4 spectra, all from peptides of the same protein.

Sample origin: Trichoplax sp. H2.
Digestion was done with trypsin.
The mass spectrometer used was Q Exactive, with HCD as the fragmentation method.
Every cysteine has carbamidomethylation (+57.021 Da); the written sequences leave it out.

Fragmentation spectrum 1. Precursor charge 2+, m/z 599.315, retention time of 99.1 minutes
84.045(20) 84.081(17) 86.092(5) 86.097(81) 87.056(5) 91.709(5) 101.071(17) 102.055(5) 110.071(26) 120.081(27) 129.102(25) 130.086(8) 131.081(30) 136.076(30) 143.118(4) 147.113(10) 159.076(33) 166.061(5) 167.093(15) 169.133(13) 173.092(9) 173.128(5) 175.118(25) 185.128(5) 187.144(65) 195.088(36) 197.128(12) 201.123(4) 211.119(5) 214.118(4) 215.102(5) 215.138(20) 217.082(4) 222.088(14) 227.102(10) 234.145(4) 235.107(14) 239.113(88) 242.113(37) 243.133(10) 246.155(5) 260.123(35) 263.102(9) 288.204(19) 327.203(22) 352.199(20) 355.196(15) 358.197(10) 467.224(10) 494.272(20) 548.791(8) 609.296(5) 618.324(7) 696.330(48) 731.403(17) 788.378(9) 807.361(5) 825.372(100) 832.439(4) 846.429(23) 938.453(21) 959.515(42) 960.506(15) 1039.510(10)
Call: THLDLSNEIR (almost certain, 99%)
Ions assigned: 84.05 Imm-E-H2O, 86.10 Imm-L/I, 87.06 Imm-N, 102.06 Imm-E, 110.07 Imm-H, 175.12 y1, 211.12 a2, 239.11 b2, 288.20 y2, 352.20 b3, 467.22 b4, 548.79 y9²⁺, 618.32 y5, 731.40 y6, 846.43 y7, 959.52 y8

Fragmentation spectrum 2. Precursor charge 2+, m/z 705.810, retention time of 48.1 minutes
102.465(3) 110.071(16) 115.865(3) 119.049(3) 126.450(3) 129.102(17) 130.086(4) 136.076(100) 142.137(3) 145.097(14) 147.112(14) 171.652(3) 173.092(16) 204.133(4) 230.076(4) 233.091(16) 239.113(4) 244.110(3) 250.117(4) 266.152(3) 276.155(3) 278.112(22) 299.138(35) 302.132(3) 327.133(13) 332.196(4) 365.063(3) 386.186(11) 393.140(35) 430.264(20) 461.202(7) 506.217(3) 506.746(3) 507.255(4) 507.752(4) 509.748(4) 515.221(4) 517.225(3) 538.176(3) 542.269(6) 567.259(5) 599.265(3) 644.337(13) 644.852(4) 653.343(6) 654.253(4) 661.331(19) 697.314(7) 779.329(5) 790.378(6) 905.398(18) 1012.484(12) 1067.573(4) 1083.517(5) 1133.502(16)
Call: YNDLDEPCKEK (almost certain, 99%)
Ions assigned: 129.10 y1-H2O, 130.09 y1-NH3, 136.08 Imm-Y, 147.11 y1, 230.08 internal-ND, 250.12 a2, 276.16 y2, 278.11 b2, 386.19 internal-PCK, 393.14 b3, 506.22 b4, 509.75 y8²⁺, 567.26 y9²⁺, 661.33 y5, 790.38 y6, 905.40 y7, 1133.50 y9

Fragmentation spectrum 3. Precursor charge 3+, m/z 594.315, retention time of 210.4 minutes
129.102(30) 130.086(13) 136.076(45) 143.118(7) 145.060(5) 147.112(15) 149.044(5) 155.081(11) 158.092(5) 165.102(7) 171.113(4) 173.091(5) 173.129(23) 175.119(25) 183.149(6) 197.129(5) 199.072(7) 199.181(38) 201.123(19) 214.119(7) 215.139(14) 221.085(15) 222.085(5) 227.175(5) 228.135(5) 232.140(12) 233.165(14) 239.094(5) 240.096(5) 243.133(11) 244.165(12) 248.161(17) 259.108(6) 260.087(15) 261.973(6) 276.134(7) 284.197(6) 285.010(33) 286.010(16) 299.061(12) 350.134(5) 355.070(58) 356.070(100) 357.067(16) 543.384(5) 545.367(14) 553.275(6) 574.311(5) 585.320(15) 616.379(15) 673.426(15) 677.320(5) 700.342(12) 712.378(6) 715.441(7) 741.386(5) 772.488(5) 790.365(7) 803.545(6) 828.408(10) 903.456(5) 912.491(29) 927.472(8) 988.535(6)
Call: LSGVQQQLVQFNTYR (almost certain, 99%)
Ions assigned: 136.08 Imm-Y, 158.09 y1-NH3, 173.13 a2, 175.12 y1, 201.12 b2, 553.28 y4, 700.34 y5, 741.39 b7, 828.41 y6, 927.47 y7

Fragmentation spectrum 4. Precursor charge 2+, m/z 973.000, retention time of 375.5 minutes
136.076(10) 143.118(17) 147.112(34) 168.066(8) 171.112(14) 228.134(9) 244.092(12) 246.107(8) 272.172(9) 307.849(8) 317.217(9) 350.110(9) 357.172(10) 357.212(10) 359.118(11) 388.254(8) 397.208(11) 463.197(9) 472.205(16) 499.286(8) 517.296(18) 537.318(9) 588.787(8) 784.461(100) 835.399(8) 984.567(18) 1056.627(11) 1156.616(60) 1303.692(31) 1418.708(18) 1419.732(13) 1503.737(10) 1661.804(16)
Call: GILGGEDFGDSLPAVEAAVK (almost certain, 99%)
Ions assigned: 143.12 a2, 147.11 y1, 171.11 b2, 228.13 internal-LGG, 244.09 internal-GGE, 317.22 y3, 359.12 internal-GGED, 388.25 y4, 397.21 internal-PAVE, 499.29 y5-H2O, 517.30 y5, 984.57 y10, 1156.62 y12, 1303.69 y13, 1418.71 y14, 1661.80 y17

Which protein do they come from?
Spectrin beta chain (TRIADDRAFT_32414, B3SAT8, Trichoplax adhaerens).